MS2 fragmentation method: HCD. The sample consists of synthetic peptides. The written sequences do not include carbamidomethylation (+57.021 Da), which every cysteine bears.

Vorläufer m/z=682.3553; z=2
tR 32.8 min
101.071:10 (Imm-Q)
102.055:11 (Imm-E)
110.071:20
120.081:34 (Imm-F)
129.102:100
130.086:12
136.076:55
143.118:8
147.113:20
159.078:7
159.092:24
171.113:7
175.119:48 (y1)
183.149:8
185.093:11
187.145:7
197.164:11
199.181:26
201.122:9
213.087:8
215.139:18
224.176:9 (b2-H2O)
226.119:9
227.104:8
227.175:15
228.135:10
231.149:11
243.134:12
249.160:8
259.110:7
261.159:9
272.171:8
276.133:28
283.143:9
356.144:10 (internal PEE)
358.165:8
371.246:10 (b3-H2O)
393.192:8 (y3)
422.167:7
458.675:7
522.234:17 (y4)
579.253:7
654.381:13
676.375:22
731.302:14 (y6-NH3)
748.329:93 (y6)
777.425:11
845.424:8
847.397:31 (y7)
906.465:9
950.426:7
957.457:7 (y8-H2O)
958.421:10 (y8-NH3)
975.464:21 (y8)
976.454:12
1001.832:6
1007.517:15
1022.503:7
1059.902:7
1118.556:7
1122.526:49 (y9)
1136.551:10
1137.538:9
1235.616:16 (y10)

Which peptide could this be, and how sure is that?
{"KLFQVPEEMSR": 0.99}

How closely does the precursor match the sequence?
The m/z should be 682.3556 in theory, so the error is -0.4 ppm.

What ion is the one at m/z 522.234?
The m/z 522.234 peak is y4, meaning the last 4 residues (EMSR), charge 1+.

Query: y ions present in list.
y1, y3, y4, y6, y7, y8, y9 and y10.